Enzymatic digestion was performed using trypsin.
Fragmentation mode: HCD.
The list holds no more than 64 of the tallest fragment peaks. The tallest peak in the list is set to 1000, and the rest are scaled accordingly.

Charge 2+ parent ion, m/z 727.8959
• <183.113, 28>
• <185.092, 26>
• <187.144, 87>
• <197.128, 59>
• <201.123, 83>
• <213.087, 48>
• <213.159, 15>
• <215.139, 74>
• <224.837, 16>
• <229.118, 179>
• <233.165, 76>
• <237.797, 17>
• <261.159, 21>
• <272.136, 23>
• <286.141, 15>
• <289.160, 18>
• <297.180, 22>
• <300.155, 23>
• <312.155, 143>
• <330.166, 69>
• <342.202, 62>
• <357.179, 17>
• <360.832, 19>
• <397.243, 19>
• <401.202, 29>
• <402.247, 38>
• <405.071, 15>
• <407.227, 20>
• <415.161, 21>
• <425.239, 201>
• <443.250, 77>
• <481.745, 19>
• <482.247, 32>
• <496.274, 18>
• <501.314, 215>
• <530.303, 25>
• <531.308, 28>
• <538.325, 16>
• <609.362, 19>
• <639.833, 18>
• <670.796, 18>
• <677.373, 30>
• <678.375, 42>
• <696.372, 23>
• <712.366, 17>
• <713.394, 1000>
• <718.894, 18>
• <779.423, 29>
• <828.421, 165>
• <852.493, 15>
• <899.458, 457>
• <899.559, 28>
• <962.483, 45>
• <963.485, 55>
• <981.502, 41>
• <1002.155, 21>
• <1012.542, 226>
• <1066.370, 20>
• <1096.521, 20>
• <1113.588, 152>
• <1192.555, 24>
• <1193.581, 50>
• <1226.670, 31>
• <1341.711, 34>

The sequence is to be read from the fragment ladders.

Precursor: m/z 727.8959; charge: 2+; neutral mass: 1453.777 Da.

The y ladder begins at 19.018 (water plus a proton) and is read from the C-terminus:
y2 289.160: +270.142 = perhaps N + R (order unknown)
y3 402.247: +113.087 = L/I
y4 501.314: +99.067 = V
y6 713.394: +212.080 = perhaps D + P (order unknown)
y7 828.421: +115.027 = D
y8 899.458: +71.037 = A
y9 1012.542: +113.084 = L/I
y10 1113.588: +101.046 = T
y11 1226.670: +113.082 = L/I
y12 1341.711: +115.041 = D
Spacing between the final y ion and MH+: 113.07 = L/I

b series | from N-terminus | start H+ (1.007):
b2 229.118: +228.111 = perhaps D + L/I, or E + V, or M + P (order unknown)
b3 342.202: +113.084 = L/I
b4 443.250: +101.048 = T

These singly charged ions give only part of the sequence: LDLTLAD<212.080>VL<270.142>. L is written for L/I.

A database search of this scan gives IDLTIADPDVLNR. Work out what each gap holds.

212.080 Da is PD, whose residues add up to 212.080.
270.142 Da is NR, whose residues add up to 270.144.
Total: 1453.778 Da calculated, 1453.777 Da from the precursor.

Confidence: 0.99
What each peak is: 185.092: int(DP-CO), 187.144: int(LT-CO), 197.128: int(LT-H2O), 201.123: a2, 213.087: int(DP), 213.159: int(VL), 215.139: int(LT), 229.118: b2, 272.136: y2-NH3, 289.160: y2, 300.155: int(IAD), 312.155: int(PDV), 330.166: int(DLT), 342.202: b3, 401.202: int(TIAD), 402.247: y3, 425.239: b4-H2O, 443.250: b4, 501.314: y4, 538.325: b5-H2O, 609.362: b6-H2O, 696.372: y6-NH3, 713.394: y6, 718.894: prec-H2O(2+), 828.421: y7, 899.458: y8, 1012.542: y9, 1113.588: y10, 1226.670: y11, 1341.711: y12